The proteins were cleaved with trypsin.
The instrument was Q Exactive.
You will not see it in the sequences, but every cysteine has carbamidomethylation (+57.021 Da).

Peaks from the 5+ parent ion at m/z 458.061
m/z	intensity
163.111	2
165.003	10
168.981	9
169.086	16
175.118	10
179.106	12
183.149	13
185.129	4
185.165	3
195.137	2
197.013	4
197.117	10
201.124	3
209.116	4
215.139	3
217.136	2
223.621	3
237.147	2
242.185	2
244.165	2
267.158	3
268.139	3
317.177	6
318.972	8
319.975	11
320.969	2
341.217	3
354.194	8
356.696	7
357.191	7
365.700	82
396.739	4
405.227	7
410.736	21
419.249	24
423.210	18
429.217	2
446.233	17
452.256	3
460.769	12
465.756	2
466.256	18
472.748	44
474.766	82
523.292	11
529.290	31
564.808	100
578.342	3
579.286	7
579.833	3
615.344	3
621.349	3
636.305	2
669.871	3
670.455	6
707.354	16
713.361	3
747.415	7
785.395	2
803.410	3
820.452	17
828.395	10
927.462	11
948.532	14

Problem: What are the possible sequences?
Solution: KLAAGHELQPLAIVDQRPSSR - secure

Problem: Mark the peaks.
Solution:
ion	m/z
y1	175.118
internal LA	185.129
y4²⁺	223.621
b2	242.185
b7²⁺	354.194
y6-H2O²⁺	356.696
y6-NH3²⁺	357.191
y6²⁺	365.700
b8²⁺	410.736
y7²⁺	423.210
y4	446.233
b9-H2O²⁺	465.756
b9-NH3²⁺	466.256
y8²⁺	472.748
b9²⁺	474.766
b10²⁺	523.292
y9²⁺	529.290
y10²⁺	564.808
b6	578.342
b11²⁺	579.833
b12²⁺	615.344
y11²⁺	621.349
y12²⁺	669.871
y6-NH3	713.361
y7-NH3	828.395
y8-NH3	927.462
b9	948.532

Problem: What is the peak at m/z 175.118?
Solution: For m/z 175.118, the assignment is y1: the last residue (R), charge 1+.